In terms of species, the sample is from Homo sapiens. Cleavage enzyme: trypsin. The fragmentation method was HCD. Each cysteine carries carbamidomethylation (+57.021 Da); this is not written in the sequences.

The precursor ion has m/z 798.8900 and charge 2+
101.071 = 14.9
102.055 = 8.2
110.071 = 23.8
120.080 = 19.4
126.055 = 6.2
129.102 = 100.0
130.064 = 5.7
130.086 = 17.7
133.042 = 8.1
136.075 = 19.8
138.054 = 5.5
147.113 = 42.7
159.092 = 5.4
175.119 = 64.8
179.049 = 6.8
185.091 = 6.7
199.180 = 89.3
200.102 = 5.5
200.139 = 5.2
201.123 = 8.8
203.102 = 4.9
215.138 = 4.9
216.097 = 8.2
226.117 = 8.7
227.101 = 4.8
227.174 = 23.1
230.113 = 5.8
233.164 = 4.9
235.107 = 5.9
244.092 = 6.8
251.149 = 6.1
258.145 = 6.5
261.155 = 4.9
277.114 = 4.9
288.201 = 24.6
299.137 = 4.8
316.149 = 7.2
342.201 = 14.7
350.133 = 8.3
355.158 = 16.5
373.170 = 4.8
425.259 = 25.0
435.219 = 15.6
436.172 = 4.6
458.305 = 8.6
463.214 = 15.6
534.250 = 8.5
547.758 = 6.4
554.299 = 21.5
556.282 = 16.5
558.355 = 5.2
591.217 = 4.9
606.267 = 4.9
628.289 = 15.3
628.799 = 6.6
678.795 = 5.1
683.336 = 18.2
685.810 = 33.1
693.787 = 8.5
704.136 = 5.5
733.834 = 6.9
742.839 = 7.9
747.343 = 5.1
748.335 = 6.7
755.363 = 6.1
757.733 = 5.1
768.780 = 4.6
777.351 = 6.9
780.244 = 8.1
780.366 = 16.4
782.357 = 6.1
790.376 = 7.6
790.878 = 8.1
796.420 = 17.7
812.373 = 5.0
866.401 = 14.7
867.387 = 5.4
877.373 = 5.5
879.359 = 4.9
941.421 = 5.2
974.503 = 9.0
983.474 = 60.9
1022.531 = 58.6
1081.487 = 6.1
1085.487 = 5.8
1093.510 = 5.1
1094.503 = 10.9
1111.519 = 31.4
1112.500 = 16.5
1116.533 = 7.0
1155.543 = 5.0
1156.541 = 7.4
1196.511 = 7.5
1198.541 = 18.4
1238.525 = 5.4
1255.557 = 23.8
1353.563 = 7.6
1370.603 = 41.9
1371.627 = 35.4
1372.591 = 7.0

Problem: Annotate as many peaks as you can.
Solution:
* 175.119 = y1
* 288.201 = y2
* 425.259 = y3
* 554.299 = y4
* 683.336 = y5
* 983.474 = y7
* 1111.519 = y8
* 1198.541 = y9
* 1255.557 = y10
* 628.289 = y10++
* 1370.603 = y11
* 685.810 = y11++
* 227.174 = b2
* 342.201 = b3
* 780.366 = y6-NH3
* 1093.510 = y8-H2O
* 1094.503 = y8-NH3
* 547.758 = y8-NH3++
* 1238.525 = y10-NH3
* 1353.563 = y11-NH3
* 733.834 = y12-NH3++
* 199.180 = a2
* 790.376 = precursor-NH3++
* 216.097 = internal-SQ
* 244.092 = internal-NE
* 251.149 = internal-HL
* 373.170 = internal-LDGS
* 101.071 = Imm-Q
* 102.055 = Imm-E
* 110.071 = Imm-H
* 159.092 = Imm-W
* 790.878 = precursor-NH3++ isotope

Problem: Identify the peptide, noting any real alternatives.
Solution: LLDGSQWNEEHLR (0.99)

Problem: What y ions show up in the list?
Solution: y1, y2, y3, y4, y5, y7, y8, y9, y10 and y11.